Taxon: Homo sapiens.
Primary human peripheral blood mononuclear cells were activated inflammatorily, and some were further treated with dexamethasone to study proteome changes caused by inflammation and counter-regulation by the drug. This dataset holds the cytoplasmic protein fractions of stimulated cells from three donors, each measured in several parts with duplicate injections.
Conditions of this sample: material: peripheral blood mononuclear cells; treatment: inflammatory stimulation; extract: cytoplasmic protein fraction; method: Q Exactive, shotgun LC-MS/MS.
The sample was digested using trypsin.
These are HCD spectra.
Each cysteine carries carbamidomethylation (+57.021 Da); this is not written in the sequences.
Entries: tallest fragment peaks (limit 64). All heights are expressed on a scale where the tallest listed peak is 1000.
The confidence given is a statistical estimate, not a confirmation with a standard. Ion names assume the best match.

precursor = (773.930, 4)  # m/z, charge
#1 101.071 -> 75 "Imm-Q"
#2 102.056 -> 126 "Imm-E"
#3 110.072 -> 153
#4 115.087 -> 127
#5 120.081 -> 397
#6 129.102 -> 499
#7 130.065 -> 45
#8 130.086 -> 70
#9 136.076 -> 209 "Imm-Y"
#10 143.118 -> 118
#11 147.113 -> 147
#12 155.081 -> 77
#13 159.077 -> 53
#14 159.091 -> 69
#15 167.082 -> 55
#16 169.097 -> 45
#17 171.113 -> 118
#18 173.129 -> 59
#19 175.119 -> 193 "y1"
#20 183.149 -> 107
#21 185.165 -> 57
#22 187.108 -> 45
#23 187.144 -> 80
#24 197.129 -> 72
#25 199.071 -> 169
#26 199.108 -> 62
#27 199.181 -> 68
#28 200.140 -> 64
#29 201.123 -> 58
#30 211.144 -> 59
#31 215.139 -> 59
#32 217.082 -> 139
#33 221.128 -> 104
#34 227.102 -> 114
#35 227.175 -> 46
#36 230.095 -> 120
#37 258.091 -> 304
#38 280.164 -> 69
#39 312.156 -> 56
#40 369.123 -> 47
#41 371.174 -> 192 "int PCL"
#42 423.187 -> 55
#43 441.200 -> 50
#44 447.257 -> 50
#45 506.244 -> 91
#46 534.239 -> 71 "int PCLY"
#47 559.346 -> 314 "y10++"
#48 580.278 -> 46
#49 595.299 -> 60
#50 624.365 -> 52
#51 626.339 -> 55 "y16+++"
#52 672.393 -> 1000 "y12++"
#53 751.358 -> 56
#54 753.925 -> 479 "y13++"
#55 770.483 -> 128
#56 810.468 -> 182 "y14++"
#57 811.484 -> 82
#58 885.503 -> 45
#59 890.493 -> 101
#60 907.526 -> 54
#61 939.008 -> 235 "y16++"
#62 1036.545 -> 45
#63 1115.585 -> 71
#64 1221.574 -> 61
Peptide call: (ac)-PRPLPRQLSEPCLYPEPLPALRPTPR (probable)
Mods: acetylation on the N-terminus | Elemental formula: C140H226N40O37S | Calculated monoisotopic mass: 3091.6753 Da | Matched intensity: 39% | Bonds covered: 6 of 25 | Protein's organism: Homo sapiens | Order taken from the database: P1-E10, P11-C12, P15-E16, P17-P25